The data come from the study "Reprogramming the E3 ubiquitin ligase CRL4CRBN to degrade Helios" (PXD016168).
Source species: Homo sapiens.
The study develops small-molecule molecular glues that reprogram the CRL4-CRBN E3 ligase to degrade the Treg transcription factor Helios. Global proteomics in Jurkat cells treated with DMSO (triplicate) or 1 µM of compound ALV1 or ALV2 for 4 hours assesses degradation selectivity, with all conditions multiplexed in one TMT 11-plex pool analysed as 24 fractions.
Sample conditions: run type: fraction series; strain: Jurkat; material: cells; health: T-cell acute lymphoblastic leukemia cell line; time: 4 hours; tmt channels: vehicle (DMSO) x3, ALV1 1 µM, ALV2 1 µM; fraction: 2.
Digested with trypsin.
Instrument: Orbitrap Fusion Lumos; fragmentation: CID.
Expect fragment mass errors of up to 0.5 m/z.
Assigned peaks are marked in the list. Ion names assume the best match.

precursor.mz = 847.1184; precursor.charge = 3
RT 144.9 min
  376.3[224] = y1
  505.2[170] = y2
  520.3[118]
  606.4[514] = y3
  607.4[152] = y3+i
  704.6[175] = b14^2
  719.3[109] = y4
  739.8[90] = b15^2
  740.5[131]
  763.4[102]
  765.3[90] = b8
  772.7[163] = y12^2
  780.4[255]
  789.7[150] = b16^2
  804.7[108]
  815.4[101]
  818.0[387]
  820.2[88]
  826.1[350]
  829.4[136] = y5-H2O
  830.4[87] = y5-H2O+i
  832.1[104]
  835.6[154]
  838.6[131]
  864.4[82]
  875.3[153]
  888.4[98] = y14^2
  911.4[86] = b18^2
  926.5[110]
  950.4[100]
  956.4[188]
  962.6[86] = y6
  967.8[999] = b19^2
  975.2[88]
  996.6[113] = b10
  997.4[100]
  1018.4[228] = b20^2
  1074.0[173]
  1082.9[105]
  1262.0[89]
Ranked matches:
* QGNGPVLVC(cam)APSNIAVDQLTEK(tmt), highly likely, 90%
Molecular formula: C106[13C]4H184N29[15N]O36S
Theoretical neutral mass: 2538.3315 Da
Mass error: +0.7 ppm
Bonds covered: 9 of 21
Taxon: Homo sapiens
Measured neutral mass: 2538.333 Da
Residues the ladder does not order: Q1-V8, C9-A10, P11-I14, D17-Q18